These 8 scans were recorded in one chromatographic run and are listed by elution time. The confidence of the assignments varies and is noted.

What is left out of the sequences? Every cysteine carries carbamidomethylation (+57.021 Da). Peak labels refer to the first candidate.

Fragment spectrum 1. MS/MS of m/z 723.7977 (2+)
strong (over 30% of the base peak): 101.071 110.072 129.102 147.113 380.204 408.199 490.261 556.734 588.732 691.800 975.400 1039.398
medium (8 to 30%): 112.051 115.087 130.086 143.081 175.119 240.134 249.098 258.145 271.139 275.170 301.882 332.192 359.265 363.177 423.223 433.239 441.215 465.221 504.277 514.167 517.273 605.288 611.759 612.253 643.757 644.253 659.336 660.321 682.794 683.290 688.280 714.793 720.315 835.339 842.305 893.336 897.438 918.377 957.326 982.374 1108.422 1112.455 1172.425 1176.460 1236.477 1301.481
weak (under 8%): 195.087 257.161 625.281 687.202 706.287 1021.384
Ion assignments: 147.11 is y1, 275.17 is y2, 332.19 is y3, 433.24 is y4, 490.26 is y5, 605.29 is y6, 720.32 is y7, 835.34 is y8, 982.37 is y9, 1039.40 is y10, 1176.46 is y11, 588.73 is y11(2+), 688.28 is y13(2+), 143.08 is b2, 271.14 is b3, 408.20 is b4, 465.22 is b5, 612.25 is b6, 842.31 is b8, 957.33 is b9, 1172.43 is b12, 129.10 is y1-H2O, 130.09 is y1-NH3, 257.16 is y2-H2O, 258.15 is y2-NH3, 918.38 is y9-CH4SO, 975.40 is y10-CH4SO, 1021.38 is y10-H2O, 1112.46 is y11-CH4SO, 556.73 is y11-CH4SO(2+), 643.76 is y12-H2O(2+), 644.25 is y12-NH3(2+), 893.34 is b9-CH4SO, 1108.42 is b12-CH4SO, 1236.48 is b13-CH4SO, 115.09 is a2, 380.20 is a4, 691.80 is precursor-CH4SO(2+), 714.79 is precursor-H2O(2+), 195.09 is internal HG, 101.07 is imm Q, 110.07 is imm H
Ranked matches:
  AAQHGM(ox)DDDGTGQK: firm
Molecular formula: C55H87N19O25S
Mass error: -2.3 ppm
From protein: Gelsolin (GSN, P06396)
Species: Homo sapiens

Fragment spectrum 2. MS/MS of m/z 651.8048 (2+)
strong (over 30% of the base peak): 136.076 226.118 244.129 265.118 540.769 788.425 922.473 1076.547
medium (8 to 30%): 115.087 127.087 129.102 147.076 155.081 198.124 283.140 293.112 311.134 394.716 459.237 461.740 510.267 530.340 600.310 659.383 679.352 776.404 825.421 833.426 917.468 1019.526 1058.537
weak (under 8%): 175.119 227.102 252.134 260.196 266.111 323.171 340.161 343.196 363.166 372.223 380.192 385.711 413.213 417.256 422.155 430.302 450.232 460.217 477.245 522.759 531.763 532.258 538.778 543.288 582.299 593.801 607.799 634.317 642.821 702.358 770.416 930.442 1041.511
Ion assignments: 147.08 is y1, 244.13 is y2, 226.12 is b2, 283.14 is b3, 380.19 is b4, 477.25 is b5, 702.36 is b7, 930.44 is b10, 227.10 is y2-NH3, 266.11 is b3-NH3, 363.17 is b4-NH3, 459.24 is b5-H2O, 460.22 is b5-NH3, 198.12 is a2, 252.13 is internal GPP, 323.17 is internal PPQ, 340.16 is internal PQGG
Ranked matches:
  PQGPPPQGGNQ(deam)PQ: good
  PQGPPPQGGN(deam)QPQ: speculative
Molecular formula: C55H83N17O20
Mass error: -3.8 ppm

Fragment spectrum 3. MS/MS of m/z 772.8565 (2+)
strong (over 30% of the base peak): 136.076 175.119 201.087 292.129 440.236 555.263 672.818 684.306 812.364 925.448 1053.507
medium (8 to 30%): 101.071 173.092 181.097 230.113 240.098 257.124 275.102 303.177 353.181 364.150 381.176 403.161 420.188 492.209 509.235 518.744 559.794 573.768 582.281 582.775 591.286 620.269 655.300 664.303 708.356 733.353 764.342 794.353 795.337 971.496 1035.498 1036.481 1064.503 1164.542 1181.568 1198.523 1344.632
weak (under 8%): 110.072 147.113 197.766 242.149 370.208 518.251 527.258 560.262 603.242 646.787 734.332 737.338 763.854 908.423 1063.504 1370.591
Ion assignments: 175.12 is y1, 303.18 is y2, 440.24 is y3, 555.26 is y4, 684.31 is y5, 812.36 is y6, 925.45 is y7, 1053.51 is y8, 527.26 is y8(2+), 1181.57 is y9, 591.29 is y9(2+), 1344.63 is y10, 672.82 is y10(2+), 737.34 is y11(2+), 201.09 is b2, 364.15 is b3, 492.21 is b4, 620.27 is b5, 733.35 is b6, 1370.59 is b11, 794.35 is y6-H2O, 795.34 is y6-NH3, 908.42 is y7-NH3, 1035.50 is y8-H2O, 1036.48 is y8-NH3, 518.25 is y8-H2O(2+), 518.74 is y8-NH3(2+), 1164.54 is y9-NH3, 582.28 is y9-H2O(2+), 582.78 is y9-NH3(2+), 664.30 is y10-NH3(2+), 603.24 is b5-NH3, 173.09 is a2, 763.85 is precursor-H2O(2+), 764.34 is precursor-NH3(2+), 242.15 is internal QL, 257.12 is internal QQ, 292.13 is internal YQ, 370.21 is internal QQL, 420.19 is internal YQQ, 101.07 is imm Q, 110.07 is imm H, 136.08 is imm Y
Ranked matches:
  AEYQQLQEDHQR: firm
Molecular formula: C64H97N21O24
Mass error: -2.0 ppm
From protein: Periplakin (PPL, O60437)
Species: Homo sapiens

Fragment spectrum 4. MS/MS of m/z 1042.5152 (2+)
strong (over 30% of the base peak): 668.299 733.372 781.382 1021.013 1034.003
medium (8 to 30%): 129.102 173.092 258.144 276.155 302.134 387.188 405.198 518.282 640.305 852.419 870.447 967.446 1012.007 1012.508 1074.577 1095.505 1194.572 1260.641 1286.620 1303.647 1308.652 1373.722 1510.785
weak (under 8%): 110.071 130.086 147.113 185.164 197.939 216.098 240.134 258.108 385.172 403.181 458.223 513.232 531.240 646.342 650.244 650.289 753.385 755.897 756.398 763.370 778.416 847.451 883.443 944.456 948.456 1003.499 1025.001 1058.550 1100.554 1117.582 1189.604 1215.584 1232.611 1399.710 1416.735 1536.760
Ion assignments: 147.11 is y1, 276.16 is y2, 405.20 is y3, 518.28 is y4, 646.34 is y5, 733.37 is y6, 1117.58 is y9, 1232.61 is y10, 1303.65 is y11, 1416.74 is y12, 173.09 is b2, 302.13 is b3, 403.18 is b4, 531.24 is b5, 668.30 is b6, 781.38 is b7, 852.42 is b8, 967.45 is b9, 1095.51 is b10, 1194.57 is b11, 129.10 is y1-H2O, 130.09 is y1-NH3, 258.14 is y2-H2O, 387.19 is y3-H2O, 1100.55 is y9-NH3, 1215.58 is y10-NH3, 1286.62 is y11-NH3, 1399.71 is y12-NH3, 1536.76 is y13-NH3, 883.44 is y15-NH3(2+), 385.17 is b4-H2O, 513.23 is b5-H2O, 650.29 is b6-H2O, 763.37 is b7-H2O, 640.31 is a6, 753.39 is a7, 1034.00 is precursor-NH3(2+), 216.10 is internal SQ, 458.22 is internal SQLE, 110.07 is imm H
Ranked matches:
  TAETQHIADQVR(cit)SQLEEK: fair
  TAETQHIADQVRSQ(deam)LEEK: speculative
From protein: Cystatin-B (CSTB, P04080)
Species: Homo sapiens

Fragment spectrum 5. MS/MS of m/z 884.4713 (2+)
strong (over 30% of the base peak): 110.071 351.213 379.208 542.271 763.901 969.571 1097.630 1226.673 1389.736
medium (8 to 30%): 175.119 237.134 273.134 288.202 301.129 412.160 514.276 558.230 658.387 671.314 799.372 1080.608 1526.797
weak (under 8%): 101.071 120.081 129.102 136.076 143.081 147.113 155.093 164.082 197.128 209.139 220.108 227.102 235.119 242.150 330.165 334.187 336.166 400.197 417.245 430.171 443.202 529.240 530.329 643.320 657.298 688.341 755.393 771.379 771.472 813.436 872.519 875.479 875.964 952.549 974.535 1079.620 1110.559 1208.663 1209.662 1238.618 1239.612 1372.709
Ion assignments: 175.12 is y1, 288.20 is y2, 417.25 is y3, 530.33 is y4, 658.39 is y5, 771.47 is y6, 872.52 is y7, 969.57 is y8, 1097.63 is y9, 1226.67 is y10, 1389.74 is y11, 1526.80 is y12, 763.90 is y12(2+), 813.44 is y13(2+), 143.08 is b2, 242.15 is b3, 379.21 is b4, 542.27 is b5, 671.31 is b6, 799.37 is b7, 1110.56 is b10, 1238.62 is b11, 952.55 is y8-NH3, 1079.62 is y9-H2O, 1080.61 is y9-NH3, 1208.66 is y10-H2O, 1372.71 is y11-NH3, 755.39 is y12-NH3(2+), 351.21 is a4, 514.28 is a5, 643.32 is a6, 771.38 is a7, 875.96 is precursor-NH3(2+), 209.14 is internal VH-CO, 237.13 is internal VH, 273.13 is internal HY-CO, 301.13 is internal HY, 400.20 is internal VHY, 412.16 is internal HYE-H2O, 430.17 is internal HYE, 529.24 is internal VHYE, 558.23 is internal HYEQ, 101.07 is imm Q, 110.07 is imm H, 136.08 is imm Y, 1209.66 is y10-H2O+i, 1239.61 is b11+i
Ranked matches:
  AAVHYEQPTIQIELR: firm
Molecular formula: C79H126N22O24
Mass error: -2.0 ppm
From protein: Tumor-associated calcium signal transducer 2 (TACSTD2, P09758)
Species: Homo sapiens

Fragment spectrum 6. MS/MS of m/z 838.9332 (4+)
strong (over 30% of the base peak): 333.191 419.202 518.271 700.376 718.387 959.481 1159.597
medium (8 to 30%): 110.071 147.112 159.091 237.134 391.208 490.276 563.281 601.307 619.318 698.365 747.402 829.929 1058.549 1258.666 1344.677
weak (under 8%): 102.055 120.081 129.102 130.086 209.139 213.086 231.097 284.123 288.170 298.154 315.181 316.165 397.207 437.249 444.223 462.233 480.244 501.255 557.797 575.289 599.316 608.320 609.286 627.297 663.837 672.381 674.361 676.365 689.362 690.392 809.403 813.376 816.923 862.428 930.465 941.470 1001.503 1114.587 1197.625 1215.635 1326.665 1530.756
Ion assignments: 147.11 is y1, 333.19 is y2, 462.23 is y3, 563.28 is y4, 676.37 is y5, 747.40 is y6, 862.43 is y7, 959.48 is y8, 480.24 is y8(2+), 1058.55 is y9, 1159.60 is y10, 1258.67 is y11, 698.37 is y12(2+), 444.22 is b3, 129.10 is y1-H2O, 130.09 is y1-NH3, 315.18 is y2-H2O, 316.17 is y2-NH3, 941.47 is y8-H2O, 689.36 is y12-H2O(2+), 209.14 is internal VH-CO, 213.09 is internal PD, 231.10 is internal TE, 237.13 is internal VH, 284.12 is internal PDA, 397.21 is internal PDAI, 437.25 is internal VHVT, 627.30 is internal PDAITE, 102.06 is imm E, 110.07 is imm H, 120.08 is imm F, 159.09 is imm W
Ranked matches:
  (carb)-TWLWDLFPIGNSGKEAVHVTVPDAITEWK: good
Molecular formula: C157H230N38O44
Mass error: +3.2 ppm
From protein: Alpha-2-macroglobulin-like protein 1 (A2ML1, A8K2U0)
Species: Homo sapiens

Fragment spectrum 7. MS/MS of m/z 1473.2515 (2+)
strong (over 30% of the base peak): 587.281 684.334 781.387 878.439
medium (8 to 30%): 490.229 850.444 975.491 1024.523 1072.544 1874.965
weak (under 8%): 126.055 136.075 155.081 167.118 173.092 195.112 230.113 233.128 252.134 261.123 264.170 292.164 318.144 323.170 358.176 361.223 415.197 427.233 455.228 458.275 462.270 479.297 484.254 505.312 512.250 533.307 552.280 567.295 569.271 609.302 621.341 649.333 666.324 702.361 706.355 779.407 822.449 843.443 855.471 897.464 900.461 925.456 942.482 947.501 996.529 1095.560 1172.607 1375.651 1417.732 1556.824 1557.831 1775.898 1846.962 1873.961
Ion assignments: 173.09 is y2, 230.11 is y3, 490.23 is y5, 587.28 is y6, 684.33 is y7, 781.39 is y8, 878.44 is y9, 975.49 is y10, 1072.54 is y11, 155.08 is b2, 318.14 is b3, 415.20 is b4, 512.25 is b5, 569.27 is b6, 666.32 is b7, 779.41 is b8, 850.44 is b9, 947.50 is b10, 1172.61 is b12, 1873.96 is b19, 484.25 is a5, 822.45 is a9, 167.12 is internal PP-CO, 195.11 is internal PP, 233.13 is internal PY-CO, 252.13 is internal PPG, 261.12 is internal PY, 292.16 is internal PPP, 323.17 is internal PPQ, 358.18 is internal PYP, 455.23 is internal PYPP, 462.27 is internal PPGPL, 533.31 is internal PPGPLA, 552.28 is internal PPPPY, 567.30 is internal PPQPF, 609.30 is internal PYPPGP, 649.33 is internal PPPPPY, 136.08 is imm Y
Ranked matches:
  GPYPPGPLAPPQPFGPGFVPPPPPPPYGPG: firm
Molecular formula: C147H201N31O34
Mass error: -2.3 ppm
From protein: Submaxillary gland androgen-regulated protein 3B (SMR3B, P02814)
Species: Homo sapiens

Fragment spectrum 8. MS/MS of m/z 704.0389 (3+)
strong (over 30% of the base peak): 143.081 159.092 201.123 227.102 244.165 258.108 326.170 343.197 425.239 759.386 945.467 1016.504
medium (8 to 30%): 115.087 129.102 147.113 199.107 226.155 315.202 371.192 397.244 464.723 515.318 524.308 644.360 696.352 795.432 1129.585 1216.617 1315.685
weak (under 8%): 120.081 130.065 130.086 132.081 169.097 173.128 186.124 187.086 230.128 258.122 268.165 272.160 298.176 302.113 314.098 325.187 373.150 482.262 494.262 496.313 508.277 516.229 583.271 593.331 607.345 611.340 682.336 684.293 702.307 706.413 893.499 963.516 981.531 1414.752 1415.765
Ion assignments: 147.11 is y1, 244.17 is y2, 315.20 is y3, 515.32 is y5, 644.36 is y6, 759.39 is y7, 945.47 is y8, 1016.50 is y9, 1129.59 is y10, 1216.62 is y11, 1315.69 is y12, 1414.75 is y13, 143.08 is b2, 258.11 is b3, 371.19 is b4, 696.35 is b7, 981.53 is b10, 129.10 is y1-H2O, 130.09 is y1-NH3, 226.16 is y2-H2O, 298.18 is y3-NH3, 464.72 is y8-NH3(2+), 963.52 is b10-H2O, 115.09 is a2, 343.20 is a4, 169.10 is internal AP, 173.13 is internal SL-CO, 199.11 is internal PE-CO, 201.12 is internal SL, 227.10 is internal PE, 230.13 is internal AW-CO, 258.12 is internal AW, 272.16 is internal SLA, 302.11 is internal WD, 326.17 is internal DIP, 373.15 is internal AWD, 425.24 is internal PEVV, 524.31 is internal PEVVV, 611.34 is internal PEVVVS, 159.09 is imm W, 1415.77 is y13+i
Ranked matches:
  AADIPEVVVSLAWDESLAPK: firm
Molecular formula: C96H152N22O31
Mass error: -2.1 ppm

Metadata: Source species: Homo sapiens. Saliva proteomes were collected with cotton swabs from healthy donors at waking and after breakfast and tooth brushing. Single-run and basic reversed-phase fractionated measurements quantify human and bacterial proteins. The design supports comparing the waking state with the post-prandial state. Sample details: material: saliva; clinical group: healthy; fraction: 6. MS2 fragmentation method: HCD.